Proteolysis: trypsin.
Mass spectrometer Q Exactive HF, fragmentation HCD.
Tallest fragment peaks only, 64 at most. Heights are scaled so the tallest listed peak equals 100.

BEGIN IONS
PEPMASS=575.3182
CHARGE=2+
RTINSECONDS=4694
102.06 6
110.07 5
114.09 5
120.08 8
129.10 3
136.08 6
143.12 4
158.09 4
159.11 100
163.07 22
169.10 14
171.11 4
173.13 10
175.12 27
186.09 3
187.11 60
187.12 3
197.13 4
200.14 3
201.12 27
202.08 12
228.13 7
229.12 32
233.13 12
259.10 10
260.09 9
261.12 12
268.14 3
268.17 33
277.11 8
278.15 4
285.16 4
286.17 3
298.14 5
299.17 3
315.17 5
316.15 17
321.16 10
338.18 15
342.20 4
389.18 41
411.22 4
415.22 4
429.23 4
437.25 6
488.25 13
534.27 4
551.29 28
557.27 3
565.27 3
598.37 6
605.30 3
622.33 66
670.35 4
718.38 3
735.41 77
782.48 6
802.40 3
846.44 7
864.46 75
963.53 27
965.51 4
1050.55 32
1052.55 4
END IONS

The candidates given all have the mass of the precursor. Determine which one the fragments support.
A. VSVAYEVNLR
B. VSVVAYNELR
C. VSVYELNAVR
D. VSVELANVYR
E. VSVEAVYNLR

It's D: VSVELANVYR. b and y ions matched: 6 for A, 6 for B, 6 for C, 12 for D and 8 for E.

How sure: 0.99
Fragment annotation:
a2+: 159.11
y6+: 735.41
y7+: 864.46
y5+: 622.33
b2+: 187.11
b3-H2O+: 268.17
VE internal: 229.12
y9+: 1050.55
y4+: 551.29
VE-CO internal: 201.12
y8+: 963.53
y1+: 175.12
SVE internal: 316.15
y2+: 338.18
b2-H2O+: 169.10
y2-NH3+: 321.16
y7-H2O+: 846.44
imm. Y: 136.08
imm. E: 102.06
y3+: 437.25
SVE-H2O internal: 298.14
ANV internal: 285.16
VEL internal: 342.20
SVEL internal: 429.23
y1-NH3+: 158.09
b4+: 415.22
y4-NH3+: 534.27
b3+: 286.17
y5-NH3+: 605.30
y6-NH3+: 718.38
AN internal: 186.09
LAN internal: 299.17